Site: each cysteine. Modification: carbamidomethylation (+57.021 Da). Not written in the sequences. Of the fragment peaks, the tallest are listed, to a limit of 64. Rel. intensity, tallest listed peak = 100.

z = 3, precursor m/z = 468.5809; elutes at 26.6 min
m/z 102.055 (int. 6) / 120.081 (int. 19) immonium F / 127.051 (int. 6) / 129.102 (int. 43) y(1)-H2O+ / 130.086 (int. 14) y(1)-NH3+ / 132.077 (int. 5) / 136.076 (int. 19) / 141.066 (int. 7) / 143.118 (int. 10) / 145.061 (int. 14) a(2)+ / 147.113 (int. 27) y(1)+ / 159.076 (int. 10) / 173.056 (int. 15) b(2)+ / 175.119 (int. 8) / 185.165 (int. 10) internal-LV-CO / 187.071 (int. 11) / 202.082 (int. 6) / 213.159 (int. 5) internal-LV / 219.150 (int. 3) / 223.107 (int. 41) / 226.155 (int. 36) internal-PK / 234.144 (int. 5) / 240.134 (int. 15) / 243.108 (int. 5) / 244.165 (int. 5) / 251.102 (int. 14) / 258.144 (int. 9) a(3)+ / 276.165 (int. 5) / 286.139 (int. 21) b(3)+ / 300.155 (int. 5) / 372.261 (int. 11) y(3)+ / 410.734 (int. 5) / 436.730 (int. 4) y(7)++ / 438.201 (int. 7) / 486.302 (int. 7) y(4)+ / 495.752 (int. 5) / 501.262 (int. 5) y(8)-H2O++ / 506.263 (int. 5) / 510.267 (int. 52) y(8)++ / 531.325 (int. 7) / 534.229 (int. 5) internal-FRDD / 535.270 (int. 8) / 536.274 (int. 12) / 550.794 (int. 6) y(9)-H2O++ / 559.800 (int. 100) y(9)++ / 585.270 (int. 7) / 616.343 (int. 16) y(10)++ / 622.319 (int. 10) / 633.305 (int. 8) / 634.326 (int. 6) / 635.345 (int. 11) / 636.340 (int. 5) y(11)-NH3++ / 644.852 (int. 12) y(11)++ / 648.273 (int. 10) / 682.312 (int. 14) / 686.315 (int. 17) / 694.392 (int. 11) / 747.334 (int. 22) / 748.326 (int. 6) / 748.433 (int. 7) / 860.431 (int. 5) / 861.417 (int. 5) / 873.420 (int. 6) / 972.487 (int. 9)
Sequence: DGLVFRDDNPKK, confident, 99%
Molecular formula: C61H98N18O20
Calculated monoisotopic mass: 1402.7205 Da
Error: +0.3 ppm
Bonds covered: 8 of 11
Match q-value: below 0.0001
From protein: Chitin-binding type-2 domain-containing protein (100115255, A0A7M6UDL0)
Protein positions: 62-73
Species: Nasonia vitripennis
Observed mass: 1402.721 Da
Order not shown by the fragments: R6-D8, P10-K11

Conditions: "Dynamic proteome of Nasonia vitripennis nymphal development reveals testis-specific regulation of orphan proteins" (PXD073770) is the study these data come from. Sample origin: Nasonia vitripennis. Digestion enzyme: trypsin. Instrument for these spectra: Q Exactive HF.